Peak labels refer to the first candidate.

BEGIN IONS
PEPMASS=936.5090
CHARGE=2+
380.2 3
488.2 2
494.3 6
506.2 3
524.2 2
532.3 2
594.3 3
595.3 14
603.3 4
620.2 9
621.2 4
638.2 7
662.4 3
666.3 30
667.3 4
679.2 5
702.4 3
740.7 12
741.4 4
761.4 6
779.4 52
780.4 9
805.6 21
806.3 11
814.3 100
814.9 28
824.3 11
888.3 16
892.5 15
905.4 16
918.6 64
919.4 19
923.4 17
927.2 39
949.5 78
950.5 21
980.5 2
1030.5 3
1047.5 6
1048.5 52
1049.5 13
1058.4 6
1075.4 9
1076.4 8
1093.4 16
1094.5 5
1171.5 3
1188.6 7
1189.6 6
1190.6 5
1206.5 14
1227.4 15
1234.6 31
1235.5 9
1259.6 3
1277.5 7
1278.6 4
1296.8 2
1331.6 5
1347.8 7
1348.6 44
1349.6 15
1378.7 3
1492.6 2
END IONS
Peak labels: y3 +TQK(+4.03) (380.2); y4 +N (494.3); y5 +T (595.3); y6 +A (666.3); y7 +L (779.4); y8 +I (892.5); y9 +G (949.5); y10 +V (1048.5); y11 +W (1234.6); y12 +N (1348.6); y13^2 +K(+4.03) (740.7); y14^2 +F (814.3); b4 (524.2); b5 +N (638.2); b6 +W (824.3); b7 +V (923.4); b8 +G (980.5); b9 +I (1093.4); b10 +L (1206.5); b11 +A (1277.5); b12 +T (1378.7); b13 +N (1492.6); y7-H2O (761.4); y10-H2O (1030.5); y12-NH3 (1331.6); b4-H2O (506.2); b5-H2O (620.2); b6-H2O (806.3); b7-H2O (905.4); b9-H2O (1075.4); b10-H2O (1188.6); b11-H2O (1259.6); parent-H2O^2 (927.2); y6 iso1 (667.3); y7 iso1 (780.4); y9 iso1 (950.5); y10 iso1 (1049.5); b9 iso1 (1094.5); y11 iso1 (1235.5); b11 iso1 (1278.6); y12 iso1 (1349.6)
Assignment: EDFK(+4.03)NWVGILATNTQK(+4.03) (prob. 99%)
Modified residues: a SILAC label on K4 and a SILAC label on K16
Molecular formula: C84H122[2H]8N22O26
Calculated mass: 1871.0029 Da
Mass error: +0.3 ppm
Matched intensity: 75%
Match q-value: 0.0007
Source protein: Interferon-induced GTP-binding protein Mx2 (MX2, P20592)
Residues: 456-471
Observed mass: 1871.003 Da

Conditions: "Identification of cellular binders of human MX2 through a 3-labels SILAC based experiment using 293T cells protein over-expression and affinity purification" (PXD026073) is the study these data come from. The sample originates from Homo sapiens. SILAC-labelled 293T cells transfected with tagged constructs; streptavidin affinity purification; pooled samples on SDS-PAGE, in-gel trypsin digestion; nanoLC C18 reversed phase, Orbitrap Velos Pro, data-dependent Top20 CID. Sample conditions: strain: 293T; material: cell lysate; extract: streptavidin affinity purification. The peptides come from proteins digested with trypsin. These spectra were measured on LTQ Orbitrap Velos. Expect fragment mass errors of up to 0.5 m/z.